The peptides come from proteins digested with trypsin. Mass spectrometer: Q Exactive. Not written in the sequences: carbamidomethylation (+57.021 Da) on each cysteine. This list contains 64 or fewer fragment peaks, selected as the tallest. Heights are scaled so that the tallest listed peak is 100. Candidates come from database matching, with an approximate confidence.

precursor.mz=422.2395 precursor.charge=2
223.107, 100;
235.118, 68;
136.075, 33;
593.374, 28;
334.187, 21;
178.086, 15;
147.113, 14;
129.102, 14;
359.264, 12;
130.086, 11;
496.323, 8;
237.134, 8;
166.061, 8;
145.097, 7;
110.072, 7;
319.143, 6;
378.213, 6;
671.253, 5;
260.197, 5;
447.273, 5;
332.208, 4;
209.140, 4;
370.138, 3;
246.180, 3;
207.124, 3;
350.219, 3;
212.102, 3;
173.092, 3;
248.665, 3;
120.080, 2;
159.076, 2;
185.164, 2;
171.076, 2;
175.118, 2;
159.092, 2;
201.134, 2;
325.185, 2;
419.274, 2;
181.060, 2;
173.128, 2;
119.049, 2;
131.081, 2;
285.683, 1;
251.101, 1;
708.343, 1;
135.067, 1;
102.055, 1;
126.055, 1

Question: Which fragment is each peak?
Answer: [(147.113, "y1"), (260.197, "y2"), (359.264, "y3"), (496.323, "y4"), (248.665, "y4(2+)"), (593.374, "y5"), (251.101, "b2"), (129.102, "y1-18"), (130.086, "y1-17"), (223.107, "a2"), (207.124, "internal-PH-28"), (209.140, "internal-HV-28"), (235.118, "internal-PH"), (237.134, "internal-HV"), (334.187, "internal-PHV"), (350.219, "internal-HVL"), (447.273, "internal-PHVL"), (110.072, "imm. H"), (136.075, "imm. Y")]

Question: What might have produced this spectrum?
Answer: SYPHVLK (98%)

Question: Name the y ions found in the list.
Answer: y1, y2, y3, y4 and y5.

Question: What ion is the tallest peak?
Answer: That's a2 at m/z 223.107, in other words the first 2 residues (SY), charge 1+, minus CO.

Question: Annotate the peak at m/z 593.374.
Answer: Ion: y5. m/z: 593.374. Corresponds to the last 5 residues (PHVLK), charge 1+.

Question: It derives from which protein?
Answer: Flagellar filament outer layer protein FlaA (HMPREF9195_00015, A0AA87NS52, Treponema medium), residues 141 to 147; the same sequence is also encoded elsewhere (other genes: 1).